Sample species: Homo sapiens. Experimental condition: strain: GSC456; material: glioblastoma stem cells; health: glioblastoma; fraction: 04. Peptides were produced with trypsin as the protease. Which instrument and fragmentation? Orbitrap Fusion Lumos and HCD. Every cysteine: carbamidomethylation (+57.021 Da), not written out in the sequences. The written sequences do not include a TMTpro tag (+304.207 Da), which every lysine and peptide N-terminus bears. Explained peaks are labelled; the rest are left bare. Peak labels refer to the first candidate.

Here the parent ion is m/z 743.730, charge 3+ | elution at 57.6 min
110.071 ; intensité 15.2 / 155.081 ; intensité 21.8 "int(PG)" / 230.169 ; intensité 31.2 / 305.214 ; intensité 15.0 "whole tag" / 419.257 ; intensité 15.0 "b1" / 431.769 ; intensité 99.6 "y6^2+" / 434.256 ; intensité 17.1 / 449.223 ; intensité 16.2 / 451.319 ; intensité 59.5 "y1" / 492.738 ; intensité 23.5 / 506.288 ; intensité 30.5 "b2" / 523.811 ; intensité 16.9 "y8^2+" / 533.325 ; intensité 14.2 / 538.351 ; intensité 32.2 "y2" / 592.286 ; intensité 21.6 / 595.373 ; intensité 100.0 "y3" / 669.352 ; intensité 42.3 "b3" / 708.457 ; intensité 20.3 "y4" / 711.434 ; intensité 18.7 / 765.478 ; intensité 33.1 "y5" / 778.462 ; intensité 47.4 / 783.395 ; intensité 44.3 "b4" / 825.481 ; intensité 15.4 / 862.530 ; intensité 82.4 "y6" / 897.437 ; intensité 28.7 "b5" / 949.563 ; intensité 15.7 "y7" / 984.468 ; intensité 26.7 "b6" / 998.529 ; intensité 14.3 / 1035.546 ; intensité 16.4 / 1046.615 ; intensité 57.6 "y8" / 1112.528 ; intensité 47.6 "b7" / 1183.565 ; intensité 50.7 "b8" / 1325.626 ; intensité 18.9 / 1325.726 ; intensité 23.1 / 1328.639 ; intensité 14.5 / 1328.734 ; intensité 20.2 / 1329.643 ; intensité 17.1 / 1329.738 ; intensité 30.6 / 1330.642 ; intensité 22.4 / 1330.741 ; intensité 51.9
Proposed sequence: NSYNNSQAPSPGLGSK
Estimated probability: 99%
Chemical formula: C83[13C]14H155N23[15N]4O32; Calculated monoisotopic mass: 2228.1683 Da; Bonds covered: 15 of 15; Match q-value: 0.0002; Taxon: Homo sapiens